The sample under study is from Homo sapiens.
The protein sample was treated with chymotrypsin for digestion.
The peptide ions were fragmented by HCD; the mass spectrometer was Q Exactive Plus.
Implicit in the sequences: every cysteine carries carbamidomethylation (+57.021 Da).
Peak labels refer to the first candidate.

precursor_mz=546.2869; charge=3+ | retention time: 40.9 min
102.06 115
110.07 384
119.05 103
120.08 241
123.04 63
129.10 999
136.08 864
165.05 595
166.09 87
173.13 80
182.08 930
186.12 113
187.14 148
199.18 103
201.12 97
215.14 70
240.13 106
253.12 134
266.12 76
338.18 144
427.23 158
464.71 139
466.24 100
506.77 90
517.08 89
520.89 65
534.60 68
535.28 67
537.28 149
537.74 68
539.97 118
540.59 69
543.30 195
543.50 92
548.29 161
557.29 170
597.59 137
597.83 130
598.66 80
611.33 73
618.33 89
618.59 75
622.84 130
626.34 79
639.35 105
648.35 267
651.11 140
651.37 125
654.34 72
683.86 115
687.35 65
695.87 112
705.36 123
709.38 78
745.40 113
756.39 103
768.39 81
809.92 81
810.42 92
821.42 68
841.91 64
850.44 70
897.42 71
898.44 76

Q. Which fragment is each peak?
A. 182.08 = y_1, 253.12 = y_2, 201.12 = b_2, 338.18 = b_3, 466.24 = b_4, 537.28 = b_5, 506.77 = b_10 2+, 557.29 = b_11 2+, 548.29 = b_11-H2O 2+, 648.35 = b_13-H2O 2+, 683.86 = b_14-H2O 2+, 173.13 = a_2, 110.07 = Imm-H, 136.08 = Imm-Y

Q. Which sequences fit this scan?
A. TVHQAPVAAHTVTAAY
Certainty: 98%
Not ruled out: nothing close

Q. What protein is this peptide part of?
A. Zinc finger RNA-binding protein (ZFR, Q96KR1), residues 65 to 80.

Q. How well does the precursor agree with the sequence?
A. Calculated m/z 546.2862 implies an error of +1.2 ppm.

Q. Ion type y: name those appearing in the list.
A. y1 and y2.